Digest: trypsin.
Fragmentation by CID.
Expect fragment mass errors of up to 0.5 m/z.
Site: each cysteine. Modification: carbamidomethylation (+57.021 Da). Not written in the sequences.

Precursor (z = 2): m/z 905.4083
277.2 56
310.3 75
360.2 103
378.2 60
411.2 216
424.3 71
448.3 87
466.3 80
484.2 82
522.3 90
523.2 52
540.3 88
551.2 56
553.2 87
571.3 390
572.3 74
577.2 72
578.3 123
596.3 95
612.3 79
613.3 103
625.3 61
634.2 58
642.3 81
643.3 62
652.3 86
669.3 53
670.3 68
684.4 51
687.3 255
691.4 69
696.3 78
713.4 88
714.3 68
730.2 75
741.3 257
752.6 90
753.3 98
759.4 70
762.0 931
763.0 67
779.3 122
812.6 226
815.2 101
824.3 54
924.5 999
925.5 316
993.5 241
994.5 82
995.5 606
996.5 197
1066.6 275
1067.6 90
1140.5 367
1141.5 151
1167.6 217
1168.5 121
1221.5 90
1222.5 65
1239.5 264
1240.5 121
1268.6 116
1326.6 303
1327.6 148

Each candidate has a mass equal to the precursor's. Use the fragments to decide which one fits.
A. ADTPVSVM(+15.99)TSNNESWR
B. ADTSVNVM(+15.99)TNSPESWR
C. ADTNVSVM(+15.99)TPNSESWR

A

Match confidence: firm
Matched peaks: 448.3 y3, 577.2 y4, 691.4 y5, 993.5 y8, 1140.5 y9, 1239.5 y10, 1326.6 y11, 713.4 y12 2+, 762.0 y13 2+, 812.6 y14 2+, 484.2 b5, 571.3 b6, 670.3 b7, 1221.5 y10-H2O, 466.3 b5-H2O, 553.2 b6-H2O, 652.3 b7-H2O, 642.3 a7, 572.3 b6 M+1, 994.5 y8 M+1, 1141.5 y9 M+1, 1240.5 y10 M+1, 1327.6 y11 M+1